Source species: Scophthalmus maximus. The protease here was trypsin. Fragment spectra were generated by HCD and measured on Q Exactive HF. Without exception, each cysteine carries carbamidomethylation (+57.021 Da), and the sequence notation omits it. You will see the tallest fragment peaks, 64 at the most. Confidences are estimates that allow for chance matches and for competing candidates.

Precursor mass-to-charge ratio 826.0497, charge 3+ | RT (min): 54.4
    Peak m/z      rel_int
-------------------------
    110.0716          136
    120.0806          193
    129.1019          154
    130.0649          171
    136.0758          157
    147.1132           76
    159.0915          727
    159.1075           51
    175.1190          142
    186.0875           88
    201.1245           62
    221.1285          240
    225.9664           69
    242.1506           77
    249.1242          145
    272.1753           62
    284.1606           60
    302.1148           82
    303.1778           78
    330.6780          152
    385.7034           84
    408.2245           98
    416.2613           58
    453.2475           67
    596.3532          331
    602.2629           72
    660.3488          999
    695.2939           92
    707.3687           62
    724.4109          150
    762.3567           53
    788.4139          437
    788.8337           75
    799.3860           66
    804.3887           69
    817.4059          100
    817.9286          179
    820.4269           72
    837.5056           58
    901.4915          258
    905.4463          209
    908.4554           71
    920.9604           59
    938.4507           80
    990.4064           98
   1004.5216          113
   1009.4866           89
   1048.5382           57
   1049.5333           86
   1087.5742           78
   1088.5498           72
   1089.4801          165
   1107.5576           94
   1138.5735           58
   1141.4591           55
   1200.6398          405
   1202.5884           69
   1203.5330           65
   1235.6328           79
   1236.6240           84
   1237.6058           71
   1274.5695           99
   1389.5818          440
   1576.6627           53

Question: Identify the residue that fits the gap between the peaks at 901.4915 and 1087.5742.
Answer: The interval measures 186.0827 and matches tryptophan (W), residue mass 186.0793.

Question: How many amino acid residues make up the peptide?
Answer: The peptide is 20 residues long.

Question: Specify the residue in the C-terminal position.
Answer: Arginine (R).

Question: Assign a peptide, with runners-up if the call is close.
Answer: TFLDSHCEVNADWLQPM[Oxidation]IQR
Confidence in the match: good, 95%

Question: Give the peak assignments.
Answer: 110.07: Imm-H; 120.08: Imm-F; 159.09: Imm-W; 175.12: y_1; 186.09: internal NA; 221.13: a_2; 242.15: internal LQ; 249.12: b_2; 302.11: internal DW; 303.18: y_2; 330.68: y_5++; 416.26: y_3; 596.35: y_5-CH4SO; 602.26: b_10++; 660.35: y_5; 695.29: b_12++; 724.41: y_6-CH4SO; 788.41: y_6; 799.39: y_13-H2O++; 901.49: y_7; 990.41: b_8; 1087.57: y_8; 1089.48: b_9; 1202.59: y_9; 1203.53: b_10; 1274.57: b_11; 1389.58: b_12

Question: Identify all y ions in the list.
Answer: y1, y2, y3, y5, y6, y7, y8 and y9.